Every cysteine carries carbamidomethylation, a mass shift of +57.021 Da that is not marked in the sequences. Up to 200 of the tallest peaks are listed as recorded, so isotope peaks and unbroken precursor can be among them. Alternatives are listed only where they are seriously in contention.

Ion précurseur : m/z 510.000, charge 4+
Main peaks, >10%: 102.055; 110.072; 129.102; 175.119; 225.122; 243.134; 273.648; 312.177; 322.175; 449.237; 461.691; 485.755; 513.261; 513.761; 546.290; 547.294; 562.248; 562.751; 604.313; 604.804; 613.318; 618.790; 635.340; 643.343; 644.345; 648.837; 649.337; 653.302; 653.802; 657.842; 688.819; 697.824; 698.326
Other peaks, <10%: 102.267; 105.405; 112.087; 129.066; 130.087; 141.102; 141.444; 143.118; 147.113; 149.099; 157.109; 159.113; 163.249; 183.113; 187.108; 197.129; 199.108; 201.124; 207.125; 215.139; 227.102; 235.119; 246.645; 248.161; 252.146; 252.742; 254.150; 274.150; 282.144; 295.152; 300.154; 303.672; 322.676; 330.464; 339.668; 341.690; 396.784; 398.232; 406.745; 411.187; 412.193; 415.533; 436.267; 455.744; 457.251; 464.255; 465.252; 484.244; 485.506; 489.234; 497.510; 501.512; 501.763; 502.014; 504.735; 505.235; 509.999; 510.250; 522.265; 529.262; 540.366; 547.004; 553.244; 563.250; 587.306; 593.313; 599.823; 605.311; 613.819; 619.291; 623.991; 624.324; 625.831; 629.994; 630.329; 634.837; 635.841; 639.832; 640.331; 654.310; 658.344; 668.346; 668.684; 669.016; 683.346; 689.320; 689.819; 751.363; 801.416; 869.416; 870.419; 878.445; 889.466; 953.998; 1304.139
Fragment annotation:
175.119 → y1 +R
312.177 → y2 +H
449.237 → y3 +H
225.122 → y3++
546.290 → y4 +P
273.648 → y4++
643.343 → y5 +P
322.175 → y5++
801.416 → y7 +SA
129.066 → b2 +AG
457.251 → b5 +ATR
504.735 → b9++
562.248 → b10++ +D
618.790 → b11++ +L
697.824 → b13++ +SA
157.109 → y1-H2O
295.152 → y2-NH3
529.262 → y4-NH3
341.690 → b7-H3PO4++
398.232 → b8-H3PO4++
455.744 → b9-H3PO4++
513.261 → b10-H3PO4++
553.244 → b10-H2O++
653.302 → b12-H2O++
648.837 → b13-H3PO4++
688.819 → b13-H2O++
485.506 → parent-H3PO4++++
509.999 → parent++++
183.113 → internal-LS-H2O
201.124 → internal-LS
207.125 → internal-PH-CO
235.119 → internal-PH
110.072 → H immonium
112.087 → R-NH3 immonium
274.150 → y4++ isotope
322.676 → y5++ isotope
485.755 → parent-H3PO4++++ isotope
505.235 → b9++ isotope
510.250 → parent++++ isotope
513.761 → b10-H3PO4++ isotope
547.294 → y4 isotope
562.751 → b10++ isotope
563.250 → b10++ 2nd isotope
619.291 → b11++ isotope
644.345 → y5 isotope
649.337 → b13-H3PO4++ isotope
653.802 → b12-H2O++ isotope
654.310 → b12-H2O++ 2nd isotope
689.320 → b13-H2O++ isotope
689.819 → b13-H2O++ 2nd isotope
698.326 → b13++ isotope
Candidate: AGATRRS[Phospho]LDDLSAPPHHR
Chance of being right: 70%
Competing matches: AGAT[Phospho]RRSLDDLSAPPHHR, probability 30%
The doubt is over which residue is modified.
Protein: Coiled-coil domain-containing protein 85C (CCDC85C, A6NKD9); Location: 240-257; Observed mass: 2035.971 Da

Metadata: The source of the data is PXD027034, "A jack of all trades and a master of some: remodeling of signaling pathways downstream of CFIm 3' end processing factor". The biological source of the sample is Homo sapiens. The sample: material: cultured cells (cell line). What were the spectra measured on? Q Exactive HF.